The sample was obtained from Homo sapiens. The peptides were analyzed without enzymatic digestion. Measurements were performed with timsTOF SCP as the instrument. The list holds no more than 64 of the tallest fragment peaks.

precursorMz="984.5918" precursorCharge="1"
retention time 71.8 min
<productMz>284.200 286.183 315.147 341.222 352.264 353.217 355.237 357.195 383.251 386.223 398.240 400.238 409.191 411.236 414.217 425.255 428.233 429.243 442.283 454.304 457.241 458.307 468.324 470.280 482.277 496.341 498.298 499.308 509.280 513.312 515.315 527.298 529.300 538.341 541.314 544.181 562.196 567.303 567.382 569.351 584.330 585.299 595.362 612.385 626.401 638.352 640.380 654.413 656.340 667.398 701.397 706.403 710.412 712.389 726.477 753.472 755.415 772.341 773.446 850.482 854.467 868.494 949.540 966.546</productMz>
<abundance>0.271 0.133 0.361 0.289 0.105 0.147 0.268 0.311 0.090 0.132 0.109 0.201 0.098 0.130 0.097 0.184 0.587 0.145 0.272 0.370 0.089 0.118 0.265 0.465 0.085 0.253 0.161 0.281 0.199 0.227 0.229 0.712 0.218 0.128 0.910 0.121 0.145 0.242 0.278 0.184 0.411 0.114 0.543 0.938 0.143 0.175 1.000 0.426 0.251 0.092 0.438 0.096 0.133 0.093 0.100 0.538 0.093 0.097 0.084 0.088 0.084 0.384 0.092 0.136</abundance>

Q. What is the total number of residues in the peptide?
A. 9 residues.

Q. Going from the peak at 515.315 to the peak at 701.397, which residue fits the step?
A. Difference 186.082, in line with tryptophan (W) (residue mass 186.079).

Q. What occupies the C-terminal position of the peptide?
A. Valine, V.

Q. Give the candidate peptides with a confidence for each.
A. VLAWGLLNV 99%

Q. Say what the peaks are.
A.
y4: 458.307
y5: 515.315
y6: 701.397
b3: 284.200
b4: 470.280
b5: 527.298
b6: 640.380
b7: 753.472
y5-NH3: 498.298
y7-NH3: 755.415
y8-NH3: 868.494
b5-H2O: 509.280
b8-NH3: 850.482
a4: 442.283
a5: 499.308
a6: 612.385
prec-H2O: 966.546
internal AWG: 315.147
internal LLN: 341.222
internal WGL: 357.195
internal GLLN: 398.240
internal LAWG: 428.233
internal LAWG isotope: 429.243

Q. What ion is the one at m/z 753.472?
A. That's b7 at m/z 753.472, in other words the first 7 residues (VLAWGLL), charge 1+.